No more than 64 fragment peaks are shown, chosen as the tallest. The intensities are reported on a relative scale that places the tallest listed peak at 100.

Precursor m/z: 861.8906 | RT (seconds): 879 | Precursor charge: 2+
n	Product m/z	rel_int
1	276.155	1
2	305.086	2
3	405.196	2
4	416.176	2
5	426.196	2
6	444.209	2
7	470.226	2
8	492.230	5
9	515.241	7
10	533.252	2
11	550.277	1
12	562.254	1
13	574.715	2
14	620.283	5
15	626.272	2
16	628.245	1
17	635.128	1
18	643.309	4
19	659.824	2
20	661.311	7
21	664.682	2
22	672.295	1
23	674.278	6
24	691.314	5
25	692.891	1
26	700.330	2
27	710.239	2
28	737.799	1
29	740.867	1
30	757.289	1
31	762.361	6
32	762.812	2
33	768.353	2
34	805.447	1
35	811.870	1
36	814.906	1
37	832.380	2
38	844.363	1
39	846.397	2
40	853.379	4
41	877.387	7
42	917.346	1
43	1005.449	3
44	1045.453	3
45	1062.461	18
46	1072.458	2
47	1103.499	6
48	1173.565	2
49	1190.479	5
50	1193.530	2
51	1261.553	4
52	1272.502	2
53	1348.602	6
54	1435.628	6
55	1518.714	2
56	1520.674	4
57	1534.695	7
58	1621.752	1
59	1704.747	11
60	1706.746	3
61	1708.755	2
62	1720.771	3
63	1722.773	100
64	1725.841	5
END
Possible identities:
#1 TSVSSAQGQDAAQSEEK, 99%
Intensity explained: 71%
Bond coverage: 15 of 16
From protein: Cornulin (CRNN, Q9UBG3)
Position in protein: 462-478
Species: Homo sapiens
Measured neutral mass: 1721.767 Da
Residues the ladder does not order: E16-K17
Explained peaks: 1722.773 -> p, 1062.461 -> y10, 515.241 -> b6-H2O, 877.387 -> y8, 661.311 -> b7, 1534.695 -> y15, 1435.628 -> y14, 1348.602 -> y13, 762.361 -> y7, 1103.499 -> b12, 691.314 -> y6, 492.230 -> y4, 620.283 -> y5, 853.379 -> p-NH3^2, 1261.553 -> y12, 643.309 -> b7-H2O, 1005.449 -> y9, 1045.453 -> y10-NH3, 405.196 -> y3, 846.397 -> b9, 416.176 -> internal-AQSE, 533.252 -> b6, 700.330 -> b8-H2O, 444.209 -> b5-H2O, 276.155 -> y2, 1621.752 -> y16

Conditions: Biological source: Homo sapiens. Conditions of this sample: material: esophageal biopsy. Proteolysis: trypsin. Measurements were performed with timsTOF Pro 2 as the instrument.